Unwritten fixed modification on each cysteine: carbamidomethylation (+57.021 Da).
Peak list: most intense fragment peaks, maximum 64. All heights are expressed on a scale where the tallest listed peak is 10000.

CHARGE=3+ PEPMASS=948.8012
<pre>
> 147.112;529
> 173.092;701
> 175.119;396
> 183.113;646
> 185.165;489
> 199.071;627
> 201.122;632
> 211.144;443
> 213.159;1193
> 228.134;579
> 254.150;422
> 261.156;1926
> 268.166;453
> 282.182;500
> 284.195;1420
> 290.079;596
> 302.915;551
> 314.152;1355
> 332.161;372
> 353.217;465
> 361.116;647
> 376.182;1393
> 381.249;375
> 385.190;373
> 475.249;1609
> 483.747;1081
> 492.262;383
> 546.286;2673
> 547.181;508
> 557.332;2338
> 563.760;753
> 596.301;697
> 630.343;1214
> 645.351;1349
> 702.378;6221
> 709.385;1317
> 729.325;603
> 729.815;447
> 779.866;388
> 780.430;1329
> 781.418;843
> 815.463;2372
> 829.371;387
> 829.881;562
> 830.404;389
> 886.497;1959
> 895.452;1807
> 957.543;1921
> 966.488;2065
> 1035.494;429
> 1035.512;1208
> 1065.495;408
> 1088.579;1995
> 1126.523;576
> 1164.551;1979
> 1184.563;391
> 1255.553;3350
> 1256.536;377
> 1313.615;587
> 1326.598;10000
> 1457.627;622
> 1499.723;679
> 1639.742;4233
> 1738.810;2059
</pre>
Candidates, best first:
#1 LPGEGAALADACEAMVTVMAALGVAVDGGK (more likely than not, 80%)
#2 PLGEGAALADACEAMVTVMAALGVAVDGGK (less likely, 20%)
The order of two neighbouring residues is in doubt.
Precursor neutral mass: 2843.382 Da
Assignments (top candidate): 1326.598 [b14]; 702.378 [y8]; 1639.742 [b17-H2O]; 1255.553 [b13]; 546.286 [y6]; 815.463 [y9]; 966.488 [b11]; 1738.810 [b18-H2O]; 1088.579 [y12]; 886.497 [y10]; 261.156 [y3]; 957.543 [y11]; 895.452 [b10]; 475.249 [y5]; 376.182 [y4]; 314.152 [internal-MVT-H2O]; 645.351 [y7]; 780.430 [b9]; 709.385 [b8]; 596.301 [b7]; 361.116 [internal-ACE]; 183.113 [internal-VT-H2O]; 201.122 [internal-VT]; 1457.627 [b15]; 290.079 [internal-CE]; 228.134 [internal-GVA]; 1126.523 [b12]; 147.112 [y1]; 268.166 [b3]; 211.144 [b2]; 332.161 [internal-MVT]

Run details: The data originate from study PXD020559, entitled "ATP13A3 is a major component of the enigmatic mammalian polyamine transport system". The sample was taken from Cricetulus griseus. Recorded for this sample: strain: CHO cells; material: cells; extract: membrane fraction. Enzyme: trypsin. Instrument: Q Exactive HF. Where isotope peaks gave a fragment's charge, it was converted to its singly charged m/z.